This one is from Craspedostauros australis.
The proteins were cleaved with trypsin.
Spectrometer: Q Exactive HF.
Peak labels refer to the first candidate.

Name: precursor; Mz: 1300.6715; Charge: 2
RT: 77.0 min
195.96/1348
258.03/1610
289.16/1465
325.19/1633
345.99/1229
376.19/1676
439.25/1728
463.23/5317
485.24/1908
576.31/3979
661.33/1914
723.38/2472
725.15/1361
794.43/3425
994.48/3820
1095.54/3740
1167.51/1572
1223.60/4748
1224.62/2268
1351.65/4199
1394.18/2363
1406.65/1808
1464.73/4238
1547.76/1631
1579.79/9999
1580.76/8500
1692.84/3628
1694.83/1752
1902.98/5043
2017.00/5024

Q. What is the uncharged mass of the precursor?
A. 2599.328 Da; that is (m/z − 1.00728) times 2.

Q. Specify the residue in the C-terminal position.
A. R, that is, arginine.

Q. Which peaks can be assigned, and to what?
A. y2 at 289.16; y3 at 376.19; internal PLID at 439.25; y4 at 463.23; y5 at 576.31; y6 at 723.38; y7 at 794.43; y9 at 994.48; y10 at 1095.54; y11 at 1223.60; y12 at 1351.65; y13 at 1464.73; y14 at 1579.79; y15 at 1692.84; y17 at 1902.98; y19 at 2017.00

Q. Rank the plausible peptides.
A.
1) GLVNAEGGPLIDIQQTAEAFLSSNR: 99%

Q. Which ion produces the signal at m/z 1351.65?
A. The ion at m/z 1351.65 is y12, corresponding to the last 12 residues (QQTAEAFLSSNR), charge 1+.

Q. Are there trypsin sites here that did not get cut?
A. None present.

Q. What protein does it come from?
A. Uncharacterized protein (CAUS1442_LOCUS6086, A0A7R9WT01), residues 34 to 58.